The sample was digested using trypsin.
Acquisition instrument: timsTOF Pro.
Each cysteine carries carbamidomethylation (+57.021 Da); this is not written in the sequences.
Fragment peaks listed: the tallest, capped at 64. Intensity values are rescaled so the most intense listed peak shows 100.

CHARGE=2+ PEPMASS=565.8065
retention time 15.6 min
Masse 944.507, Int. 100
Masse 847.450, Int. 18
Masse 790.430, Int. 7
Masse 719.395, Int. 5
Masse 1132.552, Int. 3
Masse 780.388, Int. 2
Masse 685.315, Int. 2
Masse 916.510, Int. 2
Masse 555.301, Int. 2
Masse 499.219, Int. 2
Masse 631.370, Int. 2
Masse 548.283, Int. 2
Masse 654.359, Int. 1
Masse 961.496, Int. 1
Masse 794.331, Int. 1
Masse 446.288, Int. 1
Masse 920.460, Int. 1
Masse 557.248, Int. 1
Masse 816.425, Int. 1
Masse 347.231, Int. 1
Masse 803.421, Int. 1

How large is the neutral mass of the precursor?
M = (m/z − 1.00728) × 2 = 1129.598 Da.

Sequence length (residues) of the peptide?
A total of 12 residues.

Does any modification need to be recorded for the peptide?
Nope.

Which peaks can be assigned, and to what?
[(347.231, "y3 +SLK"), (719.395, "y7"), (790.430, "y8 +A"), (847.450, "y9 +G"), (944.507, "y10 +P"), (685.315, "b8"), (499.219, "int(PGASGE)")]

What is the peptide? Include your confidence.
SVPGASGEVSLK - very strong, 99%